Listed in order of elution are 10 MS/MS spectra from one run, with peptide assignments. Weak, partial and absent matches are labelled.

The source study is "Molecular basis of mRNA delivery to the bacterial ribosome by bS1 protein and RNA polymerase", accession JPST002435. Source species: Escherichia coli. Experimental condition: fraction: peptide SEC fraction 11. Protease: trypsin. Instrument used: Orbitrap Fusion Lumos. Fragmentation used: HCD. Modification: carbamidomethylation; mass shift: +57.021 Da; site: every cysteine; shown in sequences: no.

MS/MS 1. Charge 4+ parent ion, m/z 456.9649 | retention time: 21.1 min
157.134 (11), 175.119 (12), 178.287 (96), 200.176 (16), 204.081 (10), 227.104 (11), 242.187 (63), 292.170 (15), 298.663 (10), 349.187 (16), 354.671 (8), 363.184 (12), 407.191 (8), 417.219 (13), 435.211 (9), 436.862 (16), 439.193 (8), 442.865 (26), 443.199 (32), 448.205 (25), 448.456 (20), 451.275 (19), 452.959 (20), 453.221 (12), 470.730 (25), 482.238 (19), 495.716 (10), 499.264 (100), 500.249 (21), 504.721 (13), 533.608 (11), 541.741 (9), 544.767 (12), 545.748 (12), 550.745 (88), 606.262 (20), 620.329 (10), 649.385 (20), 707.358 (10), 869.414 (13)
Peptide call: no confident match

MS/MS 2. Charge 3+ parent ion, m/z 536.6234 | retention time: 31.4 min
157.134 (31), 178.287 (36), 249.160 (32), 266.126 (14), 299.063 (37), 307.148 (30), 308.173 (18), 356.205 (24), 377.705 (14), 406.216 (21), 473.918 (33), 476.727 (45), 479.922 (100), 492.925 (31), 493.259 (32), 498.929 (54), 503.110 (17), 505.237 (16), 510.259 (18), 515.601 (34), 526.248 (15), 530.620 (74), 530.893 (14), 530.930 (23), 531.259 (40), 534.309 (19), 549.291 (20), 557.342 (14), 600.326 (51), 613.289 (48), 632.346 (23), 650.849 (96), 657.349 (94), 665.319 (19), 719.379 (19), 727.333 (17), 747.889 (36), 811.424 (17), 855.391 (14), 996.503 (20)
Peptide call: IGHTVERE(+14.02)DTPAIR
ID confidence: very weak
Other candidates: IGHTVE(+14.02)REDTPAIR (very weak); IGHTVER(+14.02)EDTPAIR (very weak); IGHTVERED(+14.02)TPAIR (very weak)
Annotation (top candidate):
308.173 b3
479.922 y12+++
498.929 y13+++
530.620 prec-H2O+++
557.342 y5
600.326 y10++
650.849 y11++
719.379 y12++
747.889 y13++

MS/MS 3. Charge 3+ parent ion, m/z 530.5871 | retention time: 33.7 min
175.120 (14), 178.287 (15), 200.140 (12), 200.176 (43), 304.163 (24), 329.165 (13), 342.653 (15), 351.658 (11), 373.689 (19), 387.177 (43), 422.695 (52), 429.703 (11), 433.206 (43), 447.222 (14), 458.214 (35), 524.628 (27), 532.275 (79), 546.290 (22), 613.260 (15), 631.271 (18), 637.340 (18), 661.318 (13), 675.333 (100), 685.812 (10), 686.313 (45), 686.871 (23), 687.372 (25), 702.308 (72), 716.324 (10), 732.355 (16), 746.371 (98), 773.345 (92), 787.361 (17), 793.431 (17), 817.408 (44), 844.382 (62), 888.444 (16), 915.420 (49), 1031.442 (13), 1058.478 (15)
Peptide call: REEESAAAAE(+14.02)VEER
ID confidence: strong
Annotation:
175.120 y1
304.163 y2
329.165 y5-H2O++
342.653 b6-H2O++
351.658 b6++
373.689 y6++
387.177 b7++
422.695 b8++
433.206 y3
458.214 b9++
532.275 y4
613.260 b5-H2O
631.271 b5
675.333 y5
702.308 b6
746.371 y6
773.345 b7
817.408 y7
844.382 b8
888.444 y8
915.420 b9
1058.478 b10

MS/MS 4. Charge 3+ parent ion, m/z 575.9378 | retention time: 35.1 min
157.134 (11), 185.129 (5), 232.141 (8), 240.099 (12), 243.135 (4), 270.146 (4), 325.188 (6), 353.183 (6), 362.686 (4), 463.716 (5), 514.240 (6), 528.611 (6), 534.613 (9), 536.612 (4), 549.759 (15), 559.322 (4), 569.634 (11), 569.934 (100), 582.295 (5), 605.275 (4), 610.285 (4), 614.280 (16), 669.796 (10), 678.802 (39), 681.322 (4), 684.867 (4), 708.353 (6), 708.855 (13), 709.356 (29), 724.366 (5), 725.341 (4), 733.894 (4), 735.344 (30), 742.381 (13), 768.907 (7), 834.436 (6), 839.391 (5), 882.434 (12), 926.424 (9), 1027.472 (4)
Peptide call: unassigned

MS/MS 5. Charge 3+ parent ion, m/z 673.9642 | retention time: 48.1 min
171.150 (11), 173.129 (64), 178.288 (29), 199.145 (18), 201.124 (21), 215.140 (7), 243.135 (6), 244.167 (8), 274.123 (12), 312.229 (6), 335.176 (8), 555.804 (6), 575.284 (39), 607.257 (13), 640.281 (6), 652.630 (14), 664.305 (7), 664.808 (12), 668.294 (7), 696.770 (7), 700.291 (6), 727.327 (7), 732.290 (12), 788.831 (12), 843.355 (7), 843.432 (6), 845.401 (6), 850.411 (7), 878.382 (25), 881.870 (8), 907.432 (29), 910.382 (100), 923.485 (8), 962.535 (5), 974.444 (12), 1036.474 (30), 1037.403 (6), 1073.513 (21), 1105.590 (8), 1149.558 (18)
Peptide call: TVGWIAHW(+31.99)SEM(+15.99)HSDGMK
ID confidence: weak
Annotation:
173.129 a2
201.124 b2
335.176 y3
607.257 y15+++
640.281 y16+++
652.630 prec-CH4SO+++
668.294 prec-NH3+++
696.770 y11++
700.291 y12-CH4SO++
732.290 y12++
788.831 y13++
843.355 b14++
878.382 y15-CH4SO++
881.870 y14++
910.382 y15++
1037.403 y9

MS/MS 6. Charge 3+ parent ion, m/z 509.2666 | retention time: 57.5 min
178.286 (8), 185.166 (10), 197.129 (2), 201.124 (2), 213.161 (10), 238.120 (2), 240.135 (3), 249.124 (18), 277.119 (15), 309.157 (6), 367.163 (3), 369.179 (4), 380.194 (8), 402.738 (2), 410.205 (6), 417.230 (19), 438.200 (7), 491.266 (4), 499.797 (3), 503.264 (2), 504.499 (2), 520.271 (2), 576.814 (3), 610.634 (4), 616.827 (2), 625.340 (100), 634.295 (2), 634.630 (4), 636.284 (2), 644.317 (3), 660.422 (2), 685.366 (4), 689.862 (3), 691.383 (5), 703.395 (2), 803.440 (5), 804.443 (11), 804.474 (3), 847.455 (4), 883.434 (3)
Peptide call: FEPIRPYE(+14.02)FTGR
ID confidence: very weak
Annotation:
249.124 a2
277.119 b2
417.230 y10+++
503.264 prec-H2O+++
520.271 y8++
576.814 y9++
616.827 y10-NH3++
625.340 y10++
689.862 y11++
883.434 y7

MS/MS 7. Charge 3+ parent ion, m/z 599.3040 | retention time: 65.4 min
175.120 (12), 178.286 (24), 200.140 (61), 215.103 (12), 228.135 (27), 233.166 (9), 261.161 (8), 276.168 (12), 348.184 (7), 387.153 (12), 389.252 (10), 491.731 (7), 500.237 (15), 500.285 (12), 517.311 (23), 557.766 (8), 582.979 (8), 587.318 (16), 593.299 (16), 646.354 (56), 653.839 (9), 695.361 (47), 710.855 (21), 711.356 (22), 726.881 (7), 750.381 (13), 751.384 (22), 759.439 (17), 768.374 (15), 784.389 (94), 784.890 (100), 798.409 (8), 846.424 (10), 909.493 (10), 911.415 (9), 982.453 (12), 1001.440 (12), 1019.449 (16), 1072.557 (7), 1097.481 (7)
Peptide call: EAE(+14.02)YKDWTIEQITR
ID confidence: weak
Other candidates: E(+14.02)AEYKDWTIEQITR (very weak)
Annotation (top candidate):
175.120 y1
276.168 y2
389.252 y3
500.285 y4-NH3
517.311 y4
593.299 prec-H2O+++
646.354 y5
726.881 y11++
759.439 y6
798.409 y12++
1019.449 b8-H2O

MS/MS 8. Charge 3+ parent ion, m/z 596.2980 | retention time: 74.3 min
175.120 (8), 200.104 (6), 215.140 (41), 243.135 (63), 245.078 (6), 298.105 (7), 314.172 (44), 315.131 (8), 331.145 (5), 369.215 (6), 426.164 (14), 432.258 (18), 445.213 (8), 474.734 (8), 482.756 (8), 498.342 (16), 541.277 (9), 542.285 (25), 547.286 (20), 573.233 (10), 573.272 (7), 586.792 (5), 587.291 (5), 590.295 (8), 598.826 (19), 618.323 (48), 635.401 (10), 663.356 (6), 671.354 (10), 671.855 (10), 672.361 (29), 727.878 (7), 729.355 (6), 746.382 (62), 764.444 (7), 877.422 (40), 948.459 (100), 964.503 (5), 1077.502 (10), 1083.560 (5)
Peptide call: EDAQFITW(+31.99)EHPLIR
ID confidence: strong
Annotation:
175.120 y1
245.078 b2
298.105 b3-H2O
315.131 internal DAQ
426.164 b4-H2O
482.756 y7-H2O++
498.342 y4
542.285 y8++
573.233 b5-H2O
590.295 prec-H2O+++
598.826 y9++
635.401 y5
663.356 y10-H2O++
672.361 y10++
727.878 y11-NH3++
764.444 y6
964.503 y7-H2O
1083.560 y8

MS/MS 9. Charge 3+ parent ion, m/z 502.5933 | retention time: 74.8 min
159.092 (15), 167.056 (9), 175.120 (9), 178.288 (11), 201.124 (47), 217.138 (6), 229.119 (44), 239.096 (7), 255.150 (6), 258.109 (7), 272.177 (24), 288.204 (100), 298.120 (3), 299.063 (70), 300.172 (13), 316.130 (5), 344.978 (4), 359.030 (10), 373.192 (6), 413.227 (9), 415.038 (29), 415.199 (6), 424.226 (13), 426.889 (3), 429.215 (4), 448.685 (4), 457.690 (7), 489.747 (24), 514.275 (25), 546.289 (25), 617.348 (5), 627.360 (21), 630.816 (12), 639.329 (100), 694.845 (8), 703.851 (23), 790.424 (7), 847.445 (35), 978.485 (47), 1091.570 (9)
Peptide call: VEWLMGYLTSHR(+14.02)
ID confidence: weak
Annotation:
159.092 immonium W
201.124 a2
229.119 b2
272.177 internal WL-CO
298.120 internal EW-H2O
300.172 internal WL
316.130 internal EW
413.227 y3
415.199 b3
424.226 y7++
429.215 internal EWL
489.747 y8++
514.275 y4
546.289 y9++
627.360 y5
630.816 y10-NH3++
639.329 y10++
694.845 y11-H2O++
703.851 y11++
790.424 y6
847.445 y7
978.485 y8
1091.570 y9

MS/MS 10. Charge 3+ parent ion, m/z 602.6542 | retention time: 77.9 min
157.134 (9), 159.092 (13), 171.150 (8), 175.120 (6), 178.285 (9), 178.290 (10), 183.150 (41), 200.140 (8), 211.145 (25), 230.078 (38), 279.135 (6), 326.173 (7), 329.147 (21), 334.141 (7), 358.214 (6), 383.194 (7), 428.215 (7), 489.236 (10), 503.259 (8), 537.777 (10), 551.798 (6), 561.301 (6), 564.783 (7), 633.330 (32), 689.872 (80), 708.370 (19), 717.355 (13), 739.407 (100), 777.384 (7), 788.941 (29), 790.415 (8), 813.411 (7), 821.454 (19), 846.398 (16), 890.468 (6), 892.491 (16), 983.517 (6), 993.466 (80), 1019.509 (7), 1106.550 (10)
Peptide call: DNVVIYE(+14.02)GELESLRR
ID confidence: very weak
Other candidates: DNVVIYEGE(+14.02)LESLRR (very weak); DNVVIYEGELE(+14.02)SLRR (very weak); DNVVIYEGELESLR(+14.02)R (very weak)
Annotation (top candidate):
175.120 y1
230.078 b2
329.147 b3
428.215 b4
551.798 y9++
633.330 y10++
689.872 y11++
739.407 y12++
788.941 y13++